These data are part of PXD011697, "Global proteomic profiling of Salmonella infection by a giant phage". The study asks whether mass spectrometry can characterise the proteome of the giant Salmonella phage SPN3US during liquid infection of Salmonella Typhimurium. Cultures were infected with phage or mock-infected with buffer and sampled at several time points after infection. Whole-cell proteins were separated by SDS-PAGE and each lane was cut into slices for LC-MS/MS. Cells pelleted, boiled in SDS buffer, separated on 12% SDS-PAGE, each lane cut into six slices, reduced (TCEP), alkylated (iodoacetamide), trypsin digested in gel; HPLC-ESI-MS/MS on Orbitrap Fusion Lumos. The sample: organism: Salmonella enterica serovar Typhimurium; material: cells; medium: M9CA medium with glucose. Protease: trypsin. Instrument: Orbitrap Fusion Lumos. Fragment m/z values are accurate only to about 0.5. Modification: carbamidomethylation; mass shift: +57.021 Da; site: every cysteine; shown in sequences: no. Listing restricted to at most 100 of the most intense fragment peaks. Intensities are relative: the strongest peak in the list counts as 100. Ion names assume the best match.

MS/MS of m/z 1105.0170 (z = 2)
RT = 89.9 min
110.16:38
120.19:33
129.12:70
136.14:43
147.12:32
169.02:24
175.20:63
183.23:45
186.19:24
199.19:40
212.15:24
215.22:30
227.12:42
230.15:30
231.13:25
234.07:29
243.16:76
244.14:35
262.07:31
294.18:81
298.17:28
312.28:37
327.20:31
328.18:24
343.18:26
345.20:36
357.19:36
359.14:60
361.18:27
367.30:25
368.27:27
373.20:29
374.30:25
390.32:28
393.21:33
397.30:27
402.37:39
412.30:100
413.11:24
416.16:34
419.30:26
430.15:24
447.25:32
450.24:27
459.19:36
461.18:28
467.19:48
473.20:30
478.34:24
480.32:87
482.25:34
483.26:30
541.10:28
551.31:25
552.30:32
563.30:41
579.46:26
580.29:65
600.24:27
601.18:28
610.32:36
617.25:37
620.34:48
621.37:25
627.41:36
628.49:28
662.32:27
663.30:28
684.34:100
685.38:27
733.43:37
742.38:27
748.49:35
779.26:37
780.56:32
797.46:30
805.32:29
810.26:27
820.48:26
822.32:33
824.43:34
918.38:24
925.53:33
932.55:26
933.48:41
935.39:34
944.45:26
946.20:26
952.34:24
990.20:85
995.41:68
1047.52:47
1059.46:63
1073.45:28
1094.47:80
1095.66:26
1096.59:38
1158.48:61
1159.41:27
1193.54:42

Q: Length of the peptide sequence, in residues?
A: Peptide length = 20 residues.

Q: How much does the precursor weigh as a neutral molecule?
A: The neutral mass is 2208.019 Da, from (m/z − 1.00728) × 2.

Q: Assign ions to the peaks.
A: 147.12 -> y1, 294.18 -> y2, 393.21 -> y3, 480.32 -> y4, 627.41 -> y5, 684.34 -> y6, 797.46 -> y7, 944.45 -> y8, 1059.46 -> y9, 1158.48 -> y10, 129.12 -> b2, 243.16 -> b3, 390.32 -> b4, 447.25 -> b5, 610.32 -> b6, 952.34 -> b9, 373.20 -> b4-NH3, 430.15 -> b5-NH3, 822.32 -> b8-NH3, 935.39 -> b9-NH3, 215.22 -> a3, 419.30 -> a5, 120.19 -> imm(F), 136.14 -> imm(Y), 685.38 -> y6 isotope, 1159.41 -> y10 isotope

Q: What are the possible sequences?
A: GANFGYDNLVVDM(ox)LGFSVM(ox)K (prob. 0.99)

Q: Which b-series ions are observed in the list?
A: b2, b3, b4, b5, b6 and b9.

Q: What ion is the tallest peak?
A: Peak at m/z 684.34, assigned y6: the last 6 residues (GFSVMK), charge 1+.

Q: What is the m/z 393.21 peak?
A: What appears at m/z 393.21 is y3, namely the last 3 residues (VMK), charge 1+.

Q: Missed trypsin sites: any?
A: No site was missed.